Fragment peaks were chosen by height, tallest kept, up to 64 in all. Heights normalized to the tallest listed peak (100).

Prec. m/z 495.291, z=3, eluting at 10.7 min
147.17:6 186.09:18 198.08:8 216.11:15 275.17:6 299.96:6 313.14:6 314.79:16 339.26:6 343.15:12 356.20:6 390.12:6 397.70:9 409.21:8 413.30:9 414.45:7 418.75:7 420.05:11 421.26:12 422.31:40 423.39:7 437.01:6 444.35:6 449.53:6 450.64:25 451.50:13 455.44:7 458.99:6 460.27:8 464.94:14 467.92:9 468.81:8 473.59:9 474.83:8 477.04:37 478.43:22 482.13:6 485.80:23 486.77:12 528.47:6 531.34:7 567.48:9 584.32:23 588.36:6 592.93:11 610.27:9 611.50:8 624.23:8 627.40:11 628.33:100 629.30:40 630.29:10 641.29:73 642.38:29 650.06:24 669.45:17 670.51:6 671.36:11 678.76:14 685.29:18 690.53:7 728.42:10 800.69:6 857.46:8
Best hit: (cam)-KNILDSKPAANKK
Conf.: good
Monoisotopic mass: 1482.8518 Da | Matched intensity: 51% | Backbone bonds with an ion: 10 of 12 | Organism: Mus musculus | Measured neutral mass: 1482.851 Da | Order taken from the database: L4-D5, A10-N11
Labelled peaks: {"y1": 147.17, "b1": 186.09, "y2": 275.17, "b2": 299.96, "y6++": 314.79, "b3": 413.30, "y8++": 422.31, "y4": 460.27, "b8++": 477.04, "y5": 531.34, "y11++": 592.93, "b5-NH3": 624.23, "y6": 628.33, "y6 isotope": 629.30, "b5": 641.29, "b5 isotope": 642.38, "y12++": 650.06, "b12++": 669.45, "b6": 728.42}

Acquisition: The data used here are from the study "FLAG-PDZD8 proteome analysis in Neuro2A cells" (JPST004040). Organism of origin: Mus musculus. Sample conditions: strain: Neuro2A; material: cells; extract: anti-FLAG immunoprecipitate, SDS-PAGE gel. Digestion of the proteins employed trypsin. How were the spectra acquired? On LTQ Orbitrap, using CID. MS2 resolution: low (0.5 m/z tolerance).